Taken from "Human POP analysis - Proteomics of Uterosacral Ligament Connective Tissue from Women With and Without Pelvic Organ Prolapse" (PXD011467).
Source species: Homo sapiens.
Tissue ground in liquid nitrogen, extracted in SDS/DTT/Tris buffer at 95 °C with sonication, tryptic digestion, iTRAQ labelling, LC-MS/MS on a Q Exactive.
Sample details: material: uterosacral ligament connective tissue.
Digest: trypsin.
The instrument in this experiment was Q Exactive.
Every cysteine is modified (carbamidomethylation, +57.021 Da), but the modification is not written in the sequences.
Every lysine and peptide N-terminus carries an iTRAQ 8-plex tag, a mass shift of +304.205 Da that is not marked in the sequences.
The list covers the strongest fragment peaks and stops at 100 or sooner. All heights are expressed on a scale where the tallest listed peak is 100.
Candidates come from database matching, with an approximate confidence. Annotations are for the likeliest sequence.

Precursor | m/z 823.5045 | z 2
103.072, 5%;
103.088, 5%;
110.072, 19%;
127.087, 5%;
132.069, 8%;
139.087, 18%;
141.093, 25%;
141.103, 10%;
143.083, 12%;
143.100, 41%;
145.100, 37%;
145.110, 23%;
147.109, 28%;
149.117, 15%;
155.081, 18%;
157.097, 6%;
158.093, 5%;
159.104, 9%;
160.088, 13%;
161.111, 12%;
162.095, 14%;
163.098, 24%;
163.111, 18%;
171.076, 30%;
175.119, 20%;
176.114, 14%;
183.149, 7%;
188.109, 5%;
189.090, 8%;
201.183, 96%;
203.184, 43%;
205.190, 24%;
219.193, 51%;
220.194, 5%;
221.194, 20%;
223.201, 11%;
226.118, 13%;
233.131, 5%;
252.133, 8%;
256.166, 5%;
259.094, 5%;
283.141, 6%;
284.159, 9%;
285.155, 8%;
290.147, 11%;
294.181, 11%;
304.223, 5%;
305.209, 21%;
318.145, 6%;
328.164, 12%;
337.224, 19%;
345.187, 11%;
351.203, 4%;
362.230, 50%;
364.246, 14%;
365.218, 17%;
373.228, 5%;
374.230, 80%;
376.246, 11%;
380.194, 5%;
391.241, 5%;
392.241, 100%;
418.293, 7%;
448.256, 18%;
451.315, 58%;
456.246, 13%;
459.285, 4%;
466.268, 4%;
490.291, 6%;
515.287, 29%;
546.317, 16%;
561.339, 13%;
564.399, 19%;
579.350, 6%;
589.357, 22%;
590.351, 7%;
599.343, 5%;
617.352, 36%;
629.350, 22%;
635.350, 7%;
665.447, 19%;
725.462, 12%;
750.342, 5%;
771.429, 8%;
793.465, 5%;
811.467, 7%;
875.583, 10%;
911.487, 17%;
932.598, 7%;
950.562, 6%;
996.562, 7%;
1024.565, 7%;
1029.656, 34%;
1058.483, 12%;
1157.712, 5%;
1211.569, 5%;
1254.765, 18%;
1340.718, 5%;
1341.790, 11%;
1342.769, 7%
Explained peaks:
226.12 → internal-PGA
252.13 → internal-PGP
283.14 → internal-GAPG
305.21 → whole tag
364.25 → a1
365.22 → internal-PGPL
392.24 → b1
451.32 → y1
546.32 → b3
564.40 → y2
579.35 → internal-PGPLTL
589.36 → a4
599.34 → b4-H2O
617.35 → b4
665.45 → y3
771.43 → b6
875.58 → y5
932.60 → y6
1029.66 → y7
1157.71 → y9
1254.77 → y10
Proposed sequence: SPGAPGPLTLK, 0.99
PTMs: only the fixed ones | Elemental formula: C61[13C]14H128N18[15N]2O20 | Calculated mass: 1645.0024 Da | Error: -4.8 ppm | Share of listed intensity explained: 27% | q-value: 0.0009 | Measured neutral mass: 1644.994 Da | Order not fixed by the main ion series: P7-L8